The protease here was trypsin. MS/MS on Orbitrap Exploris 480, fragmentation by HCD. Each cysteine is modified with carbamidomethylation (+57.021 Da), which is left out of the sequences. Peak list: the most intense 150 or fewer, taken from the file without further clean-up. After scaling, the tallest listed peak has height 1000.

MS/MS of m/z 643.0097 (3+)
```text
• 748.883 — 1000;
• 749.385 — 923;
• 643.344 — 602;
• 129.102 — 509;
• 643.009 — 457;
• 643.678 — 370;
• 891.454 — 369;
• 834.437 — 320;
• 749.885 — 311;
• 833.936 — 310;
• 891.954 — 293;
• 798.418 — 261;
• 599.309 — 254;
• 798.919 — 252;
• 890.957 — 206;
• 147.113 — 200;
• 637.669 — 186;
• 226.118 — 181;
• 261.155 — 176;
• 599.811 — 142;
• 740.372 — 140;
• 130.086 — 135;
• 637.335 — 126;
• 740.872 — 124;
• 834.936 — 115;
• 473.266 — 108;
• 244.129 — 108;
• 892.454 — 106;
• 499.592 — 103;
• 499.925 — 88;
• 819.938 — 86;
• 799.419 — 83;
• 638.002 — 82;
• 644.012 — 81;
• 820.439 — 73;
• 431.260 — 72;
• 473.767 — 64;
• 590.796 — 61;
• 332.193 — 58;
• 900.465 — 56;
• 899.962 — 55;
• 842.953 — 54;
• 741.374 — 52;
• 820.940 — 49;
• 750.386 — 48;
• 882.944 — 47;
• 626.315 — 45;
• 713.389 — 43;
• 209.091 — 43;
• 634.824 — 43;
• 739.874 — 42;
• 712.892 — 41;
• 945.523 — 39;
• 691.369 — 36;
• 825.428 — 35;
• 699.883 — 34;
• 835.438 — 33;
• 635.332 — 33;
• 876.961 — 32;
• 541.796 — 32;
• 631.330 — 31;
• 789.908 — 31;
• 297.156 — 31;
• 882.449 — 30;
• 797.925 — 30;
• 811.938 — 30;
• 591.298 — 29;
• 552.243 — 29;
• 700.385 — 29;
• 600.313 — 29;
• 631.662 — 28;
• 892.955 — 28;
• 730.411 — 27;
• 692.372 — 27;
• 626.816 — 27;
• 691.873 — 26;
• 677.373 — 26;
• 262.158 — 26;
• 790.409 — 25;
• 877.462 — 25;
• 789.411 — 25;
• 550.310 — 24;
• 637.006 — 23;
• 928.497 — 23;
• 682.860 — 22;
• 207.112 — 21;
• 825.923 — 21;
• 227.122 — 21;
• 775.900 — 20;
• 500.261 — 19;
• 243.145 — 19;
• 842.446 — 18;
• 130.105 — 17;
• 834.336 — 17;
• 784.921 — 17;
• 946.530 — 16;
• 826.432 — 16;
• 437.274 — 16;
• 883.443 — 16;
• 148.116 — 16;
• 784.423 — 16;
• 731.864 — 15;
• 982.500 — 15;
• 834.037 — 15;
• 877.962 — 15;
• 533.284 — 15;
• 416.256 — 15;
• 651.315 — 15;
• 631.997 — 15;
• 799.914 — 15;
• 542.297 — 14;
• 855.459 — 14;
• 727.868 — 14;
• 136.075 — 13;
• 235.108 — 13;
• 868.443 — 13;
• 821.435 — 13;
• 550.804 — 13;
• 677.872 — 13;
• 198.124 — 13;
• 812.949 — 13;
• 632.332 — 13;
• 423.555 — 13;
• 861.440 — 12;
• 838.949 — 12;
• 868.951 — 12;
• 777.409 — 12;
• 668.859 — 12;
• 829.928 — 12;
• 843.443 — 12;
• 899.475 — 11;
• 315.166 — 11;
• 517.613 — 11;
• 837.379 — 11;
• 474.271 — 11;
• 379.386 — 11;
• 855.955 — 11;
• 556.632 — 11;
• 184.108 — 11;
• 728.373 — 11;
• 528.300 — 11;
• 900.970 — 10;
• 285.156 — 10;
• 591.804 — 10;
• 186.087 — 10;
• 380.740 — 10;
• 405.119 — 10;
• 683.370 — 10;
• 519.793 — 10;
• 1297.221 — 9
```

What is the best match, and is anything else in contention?
AYVRLARDHDALDVANK (confidence 99%)

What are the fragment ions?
[(129.102, "y1-H2O"), (130.086, "y1-NH3"), (130.105, "y1-H2O 13C"), (136.075, "immonium Y"), (147.113, "y1"), (148.116, "y1 13C"), (186.087, "int. AN"), (207.112, "a2"), (235.108, "b2"), (243.145, "y2-H2O"), (244.129, "y2-NH3"), (261.155, "y2"), (262.158, "y2 13C"), (285.156, "int. VAN"), (315.166, "y3-NH3"), (332.193, "y3"), (431.260, "y4"), (473.266, "b8++"), (473.767, "b8++ 13C"), (474.271, "b8++ 13C2"), (533.284, "b9-NH3++"), (541.796, "b9++"), (542.297, "b9++ 13C"), (590.796, "b10-NH3++"), (591.298, "b10-NH3++ 13C"), (591.804, "b10-NH3++ 13C2"), (599.309, "b10++"), (599.811, "b10++ 13C"), (600.313, "b10++ 13C2"), (626.315, "b11-NH3++"), (626.816, "b11-NH3++ 13C"), (634.824, "b11++"), (637.006, "prec-H2O+++"), (637.335, "prec-NH3+++"), (637.669, "prec-NH3+++ 13C"), (638.002, "prec-NH3+++ 13C2"), (643.009, "prec+++"), (643.344, "prec+++ 13C"), (643.678, "prec+++ 13C2"), (644.012, "prec+++ 13C3"), (682.860, "b12-NH3++"), (691.369, "b12++"), (691.873, "b12++ 13C"), (692.372, "b12++ 13C2"), (713.389, "y7-NH3"), (730.411, "y7"), (739.874, "b13-H2O++"), (740.372, "b13-NH3++"), (740.872, "b13-NH3++ 13C"), (741.374, "b13-NH3++ 13C2"), (748.883, "b13++"), (749.385, "b13++ 13C"), (749.885, "b13++ 13C2"), (750.386, "b13++ 13C3"), (789.411, "b14-H2O++"), (789.908, "b14-NH3++"), (790.409, "b14-NH3++ 13C"), (798.418, "b14++"), (798.919, "b14++ 13C"), (799.419, "b14++ 13C2"), (799.914, "b14++ 13C3"), (825.428, "b15-NH3++"), (825.923, "b15-NH3++ 13C"), (826.432, "b15-NH3++ 13C2"), (833.936, "b15++"), (834.437, "b15++ 13C"), (834.936, "b15++ 13C2"), (835.438, "b15++ 13C3"), (882.449, "b16-NH3++"), (882.944, "b16-NH3++ 13C"), (883.443, "b16-NH3++ 13C2"), (890.957, "b16++"), (891.454, "b16++ 13C"), (891.954, "b16++ 13C2"), (892.454, "b16++ 13C3"), (928.497, "y16++"), (945.523, "b8"), (946.530, "b8 13C"), (982.500, "y9")]

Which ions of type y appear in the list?
y1, y2, y3, y4, y7, y9 and y16.